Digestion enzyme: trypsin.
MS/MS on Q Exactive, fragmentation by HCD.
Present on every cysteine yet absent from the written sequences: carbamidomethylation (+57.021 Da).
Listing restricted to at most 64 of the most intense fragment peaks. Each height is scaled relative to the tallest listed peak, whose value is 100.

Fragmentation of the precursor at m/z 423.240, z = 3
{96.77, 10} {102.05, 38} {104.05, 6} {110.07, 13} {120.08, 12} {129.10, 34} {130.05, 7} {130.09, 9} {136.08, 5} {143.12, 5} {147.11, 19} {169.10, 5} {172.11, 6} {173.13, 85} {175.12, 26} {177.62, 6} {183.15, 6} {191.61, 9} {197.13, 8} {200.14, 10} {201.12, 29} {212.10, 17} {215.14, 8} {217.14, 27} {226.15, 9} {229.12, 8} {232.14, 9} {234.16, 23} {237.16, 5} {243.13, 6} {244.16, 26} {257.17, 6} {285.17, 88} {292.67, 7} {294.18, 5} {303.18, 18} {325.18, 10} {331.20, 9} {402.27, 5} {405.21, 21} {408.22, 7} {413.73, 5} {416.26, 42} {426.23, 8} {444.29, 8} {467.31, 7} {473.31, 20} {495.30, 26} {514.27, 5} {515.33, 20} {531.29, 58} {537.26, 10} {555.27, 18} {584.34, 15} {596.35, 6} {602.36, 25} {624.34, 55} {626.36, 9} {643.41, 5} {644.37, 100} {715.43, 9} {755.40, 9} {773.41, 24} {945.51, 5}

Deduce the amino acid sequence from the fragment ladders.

Since the precursor at m/z 423.240 has charge 3+, its neutral mass is 1266.698 Da.

Reading from the C-terminal end, the y series starts at water plus a proton (19.018):
y1 175.12: +156.10 = R
y2 303.18: +128.06 = Q
y3 416.26: +113.08 = L/I
y4 531.29: +115.03 = D
y5 644.37: +113.08 = L/I
y6 773.41: +129.04 = E
Mass difference, last y ion to MH+: 494.30 = a gap, not read here

Take a proton (1.007) as the start and read the b series from the N-terminus:
b2 285.17: +284.16 = maybe Q + R; order not shown
b4 495.30: +210.13 = maybe L/I + P; order not shown
b5 624.34: +129.04 = E

These singly charged ions give only part of the sequence: <284.16><210.13>ELDLQR. Each L may be isoleucine.

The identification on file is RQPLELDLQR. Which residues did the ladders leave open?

284.16 Da is RQ, whose residues add up to 284.160.
210.13 Da is PL, whose residues add up to 210.137.
Peptide mass: 1266.704 Da (calculated).

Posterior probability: 0.99
Labelled peaks: 175.12 = y1, 303.18 = y2, 416.26 = y3, 531.29 = y4, 644.37 = y5, 773.41 = y6, 285.17 = b2, 191.61 = b3^2, 495.30 = b4, 624.34 = b5, 626.36 = y5-H2O, 755.40 = y6-H2O, 257.17 = a2, 467.31 = a4, 596.35 = a5, 201.12 = internal-LD-CO, 215.14 = internal-LE-CO, 229.12 = internal-LD, 243.13 = internal-LE, 102.05 = immonium E